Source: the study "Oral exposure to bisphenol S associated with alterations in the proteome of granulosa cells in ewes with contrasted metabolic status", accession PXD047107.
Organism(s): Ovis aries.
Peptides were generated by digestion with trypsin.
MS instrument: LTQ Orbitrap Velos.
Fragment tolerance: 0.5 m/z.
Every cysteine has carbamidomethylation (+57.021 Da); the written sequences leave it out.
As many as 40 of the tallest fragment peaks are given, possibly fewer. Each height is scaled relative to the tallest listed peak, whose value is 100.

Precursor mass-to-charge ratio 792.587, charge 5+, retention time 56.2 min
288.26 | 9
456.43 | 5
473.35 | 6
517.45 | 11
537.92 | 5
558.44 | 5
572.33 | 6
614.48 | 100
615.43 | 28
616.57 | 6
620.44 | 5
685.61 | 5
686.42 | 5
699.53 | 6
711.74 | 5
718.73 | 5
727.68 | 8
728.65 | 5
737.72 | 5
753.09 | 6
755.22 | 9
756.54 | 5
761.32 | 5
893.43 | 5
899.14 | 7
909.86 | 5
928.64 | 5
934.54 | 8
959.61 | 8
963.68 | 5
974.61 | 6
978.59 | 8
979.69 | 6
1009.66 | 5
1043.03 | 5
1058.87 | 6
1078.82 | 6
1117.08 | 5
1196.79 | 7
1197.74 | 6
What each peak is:
mz,ion
288.26,y2
517.45,y4
614.48,y5
727.68,y6
928.64,y8
755.22,y13++
473.35,b4
572.33,b5
899.14,b15++
615.43,y5 M+1
Proposed peptides:
1. DNENVVNEYSSHLEKHQLYIHETVNSNIPTKLR + a potassium ion in place of a proton (+37.956 Da) (site open) - about even
Measured neutral mass: 3957.899 Da